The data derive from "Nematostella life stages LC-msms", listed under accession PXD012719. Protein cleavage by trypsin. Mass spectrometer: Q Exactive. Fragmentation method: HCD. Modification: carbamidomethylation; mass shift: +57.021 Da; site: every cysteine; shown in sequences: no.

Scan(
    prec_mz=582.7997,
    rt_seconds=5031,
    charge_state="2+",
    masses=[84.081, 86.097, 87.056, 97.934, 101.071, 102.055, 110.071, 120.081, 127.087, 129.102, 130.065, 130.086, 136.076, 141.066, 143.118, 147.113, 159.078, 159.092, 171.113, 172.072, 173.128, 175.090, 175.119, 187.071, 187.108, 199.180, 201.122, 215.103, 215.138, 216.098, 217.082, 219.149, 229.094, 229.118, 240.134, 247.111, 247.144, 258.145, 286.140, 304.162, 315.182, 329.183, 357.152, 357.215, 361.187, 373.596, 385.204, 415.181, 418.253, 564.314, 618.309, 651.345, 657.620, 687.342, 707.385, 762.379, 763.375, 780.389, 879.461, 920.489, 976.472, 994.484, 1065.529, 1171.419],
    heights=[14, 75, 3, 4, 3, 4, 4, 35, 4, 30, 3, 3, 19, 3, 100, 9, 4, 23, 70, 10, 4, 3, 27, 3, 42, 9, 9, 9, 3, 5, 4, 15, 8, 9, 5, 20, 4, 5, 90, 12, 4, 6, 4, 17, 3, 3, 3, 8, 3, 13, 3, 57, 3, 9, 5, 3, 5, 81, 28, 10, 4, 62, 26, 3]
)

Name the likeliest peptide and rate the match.
VADVESFIER 99%

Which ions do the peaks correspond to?
175.119 is y1, 304.162 is y2, 564.314 is y4, 651.345 is y5, 780.389 is y6, 879.461 is y7, 994.484 is y8, 1065.529 is y9, 171.113 is b2, 286.140 is b3, 385.204 is b4, 762.379 is y6-H2O, 976.472 is y8-H2O, 143.118 is a2, 258.145 is a3, 357.215 is a4, 159.078 is AD-CO internal, 187.071 is AD internal, 187.108 is DV-CO internal, 201.122 is VE-CO internal, 215.103 is DV internal, 217.082 is ES internal, 229.118 is VE internal, 415.181 is ADVE internal, 86.097 is Imm-L/I, 102.055 is Imm-E, 120.081 is Imm-F

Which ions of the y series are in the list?
y1, y2, y4, y5, y6, y7, y8 and y9.